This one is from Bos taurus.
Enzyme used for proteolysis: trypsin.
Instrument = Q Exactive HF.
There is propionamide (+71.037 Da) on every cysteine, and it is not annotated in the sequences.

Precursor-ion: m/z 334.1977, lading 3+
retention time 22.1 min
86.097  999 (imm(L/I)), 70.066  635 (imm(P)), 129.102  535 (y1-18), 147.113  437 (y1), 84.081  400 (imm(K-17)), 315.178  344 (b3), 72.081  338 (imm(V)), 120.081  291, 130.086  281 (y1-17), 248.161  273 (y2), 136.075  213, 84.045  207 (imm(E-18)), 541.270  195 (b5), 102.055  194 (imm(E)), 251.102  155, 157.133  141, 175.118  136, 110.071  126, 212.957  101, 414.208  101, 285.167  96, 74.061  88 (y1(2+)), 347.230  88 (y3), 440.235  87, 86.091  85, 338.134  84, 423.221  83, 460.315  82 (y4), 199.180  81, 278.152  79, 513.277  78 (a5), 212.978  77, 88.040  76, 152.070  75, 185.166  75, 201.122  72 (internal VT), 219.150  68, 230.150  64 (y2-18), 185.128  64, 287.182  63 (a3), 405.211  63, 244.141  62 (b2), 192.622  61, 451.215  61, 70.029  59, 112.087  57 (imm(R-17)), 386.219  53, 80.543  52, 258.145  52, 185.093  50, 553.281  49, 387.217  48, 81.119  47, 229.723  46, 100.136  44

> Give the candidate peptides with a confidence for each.
SRAPELVTK [almost certain, 99%]

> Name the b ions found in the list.
b2, b3 and b5.

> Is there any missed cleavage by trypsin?
Total missed: 1 (after R2).

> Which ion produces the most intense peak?
Ion imm(L/I) is the peak at m/z 86.097: the immonium ion of leucine or isoleucine.